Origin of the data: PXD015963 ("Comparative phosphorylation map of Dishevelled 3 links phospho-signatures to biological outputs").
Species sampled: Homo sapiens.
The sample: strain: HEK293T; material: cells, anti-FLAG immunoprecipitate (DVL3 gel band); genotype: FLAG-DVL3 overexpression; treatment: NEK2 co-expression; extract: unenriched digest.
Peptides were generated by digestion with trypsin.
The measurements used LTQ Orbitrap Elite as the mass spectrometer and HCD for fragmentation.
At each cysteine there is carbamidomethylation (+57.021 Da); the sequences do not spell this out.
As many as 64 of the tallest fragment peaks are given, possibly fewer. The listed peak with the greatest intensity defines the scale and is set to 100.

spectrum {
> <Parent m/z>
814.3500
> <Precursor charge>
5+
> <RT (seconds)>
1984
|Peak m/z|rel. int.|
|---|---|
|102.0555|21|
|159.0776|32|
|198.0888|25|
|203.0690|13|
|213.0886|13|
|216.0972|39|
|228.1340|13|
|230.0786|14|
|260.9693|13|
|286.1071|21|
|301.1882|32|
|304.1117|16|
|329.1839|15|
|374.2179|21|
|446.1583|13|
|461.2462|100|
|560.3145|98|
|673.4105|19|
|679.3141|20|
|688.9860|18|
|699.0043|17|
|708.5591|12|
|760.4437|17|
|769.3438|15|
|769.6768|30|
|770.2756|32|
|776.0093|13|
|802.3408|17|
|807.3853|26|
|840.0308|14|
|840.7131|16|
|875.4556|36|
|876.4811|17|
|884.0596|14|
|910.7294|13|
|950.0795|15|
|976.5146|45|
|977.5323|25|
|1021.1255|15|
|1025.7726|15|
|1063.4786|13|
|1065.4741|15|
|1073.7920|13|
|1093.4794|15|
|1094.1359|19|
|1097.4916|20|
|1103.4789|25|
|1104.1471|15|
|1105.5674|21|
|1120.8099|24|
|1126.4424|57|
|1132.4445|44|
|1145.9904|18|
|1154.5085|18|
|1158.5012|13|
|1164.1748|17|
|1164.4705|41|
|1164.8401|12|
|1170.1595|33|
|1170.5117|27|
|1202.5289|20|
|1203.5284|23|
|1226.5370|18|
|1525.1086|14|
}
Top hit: TGGIGDS[+79.9663]RPPSFHPHAGGGS[+79.9663]QENLDNDTETDSLVSAQR as its M+1 isotope
Confidence: unlikely
Next best: TGGIGDS[+79.9663]RPPS[+79.9663]FHPHAGGGSQENLDNDTETDSLVSAQR as its M+1 isotope, unlikely; TGGIGDSRPPS[+79.9663]FHPHAGGGS[+79.9663]QENLDNDTETDSLVSAQR as its M+1 isotope, unlikely
Positional isomers that this scan does not fully resolve.
Fragment annotation (top candidate): y3 374.2179 | y4 461.2462 | y5 560.3145 | y6 673.4105 | y7 760.4437 | y8 875.4556 | y9 976.5146 | y10 1105.5674 | y21^2 1158.5012 | b2 159.0776 | b3 216.0972 | b4 329.1839 | b3-18 198.0888 | a4 301.1882 | int. GGI 228.1340 | int. DNDT 446.1583 | imm(E) 102.0555